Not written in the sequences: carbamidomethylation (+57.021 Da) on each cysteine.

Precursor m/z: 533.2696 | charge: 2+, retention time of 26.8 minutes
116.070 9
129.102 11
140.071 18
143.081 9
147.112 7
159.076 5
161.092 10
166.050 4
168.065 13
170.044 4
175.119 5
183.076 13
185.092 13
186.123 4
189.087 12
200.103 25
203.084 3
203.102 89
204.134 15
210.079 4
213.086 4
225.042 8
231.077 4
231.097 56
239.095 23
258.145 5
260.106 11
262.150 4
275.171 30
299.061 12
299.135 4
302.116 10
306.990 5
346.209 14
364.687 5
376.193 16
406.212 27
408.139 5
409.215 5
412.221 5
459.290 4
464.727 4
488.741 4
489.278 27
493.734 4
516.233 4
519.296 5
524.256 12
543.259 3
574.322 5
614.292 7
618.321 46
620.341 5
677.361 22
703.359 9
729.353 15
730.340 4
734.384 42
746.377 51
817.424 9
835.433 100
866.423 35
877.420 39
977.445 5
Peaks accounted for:
- 147.112: y1
- 204.134: y2
- 275.171: y3
- 406.212: y4
- 519.296: y5
- 620.341: y6
- 677.361: y7
- 734.384: y8
- 835.433: y9
- 231.097: b2
- 129.102: y1-H2O
- 186.123: y2-H2O
- 258.145: y3-NH3
- 817.424: y9-H2O
- 409.215: y9-H2O(2+)
- 213.086: b2-H2O
- 203.102: a2
- 524.256: parent-H2O(2+)
- 159.076: internal TG
- 203.084: internal MA
- 260.106: internal MAG
Call: TQ[+0.9840]TGGTIMAGK - 90%
Mods: deamidation on Q2
Precursor error: +7.0 ppm
Intensity explained: 47%
Bond coverage: 9 of 10
Protein match: Histone deacetylase 11 (HDAC11, Q96DB2)
Protein's organism: Homo sapiens
Precursor neutral mass: 1064.525 Da
Order taken from the database: T1-Q2

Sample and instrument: The sample was prepared from Homo sapiens. Proteins were subjected to digestion with trypsin. Fragmentation method: HCD.